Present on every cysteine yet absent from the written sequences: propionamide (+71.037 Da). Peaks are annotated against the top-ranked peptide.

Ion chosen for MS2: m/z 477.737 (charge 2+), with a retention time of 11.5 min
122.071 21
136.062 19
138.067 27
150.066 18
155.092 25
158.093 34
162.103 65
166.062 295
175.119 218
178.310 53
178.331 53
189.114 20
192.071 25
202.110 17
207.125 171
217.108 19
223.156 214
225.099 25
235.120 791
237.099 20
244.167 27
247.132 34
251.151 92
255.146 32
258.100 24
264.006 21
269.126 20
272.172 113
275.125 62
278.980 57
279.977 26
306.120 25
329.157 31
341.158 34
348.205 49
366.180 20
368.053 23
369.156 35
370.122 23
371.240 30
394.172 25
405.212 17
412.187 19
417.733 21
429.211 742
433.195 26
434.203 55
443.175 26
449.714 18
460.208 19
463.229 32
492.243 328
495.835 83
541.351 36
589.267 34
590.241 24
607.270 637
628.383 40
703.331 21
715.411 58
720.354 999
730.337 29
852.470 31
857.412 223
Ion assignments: 175.12 y_1; 405.21 y_3; 492.24 y_4; 607.27 y_5; 720.35 y_6; 857.41 y_7; 429.21 y_7(2+); 235.12 b_2; 348.21 b_3; 463.23 b_4; 158.09 y_1-NH3; 590.24 y_5-NH3; 703.33 y_6-NH3; 217.11 b_2-H2O; 207.13 a_2; 223.16 int HI-CO; 251.15 int HI; 366.18 int HID
Peptide candidates:
- PHIDSTER (very strong)
Modified residues: none
Explained intensity: 72%
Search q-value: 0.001
Precursor neutral mass: 953.459 Da

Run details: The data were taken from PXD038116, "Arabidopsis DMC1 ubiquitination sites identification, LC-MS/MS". The study asks how the meiotic recombinase DMC1 of Arabidopsis is ubiquitinated and degraded. Recombinant DMC1 expressed in and purified from E. coli was ubiquitinated in vitro and analysed by LC-MS/MS to map ubiquitinated lysines. Experimental condition: organism: Arabidopsis thaliana; material: recombinant DMC1 protein purified from Escherichia coli; treatment: in vitro ubiquitination assay. Proteolysis was carried out with trypsin. Instrument | Orbitrap Fusion Lumos.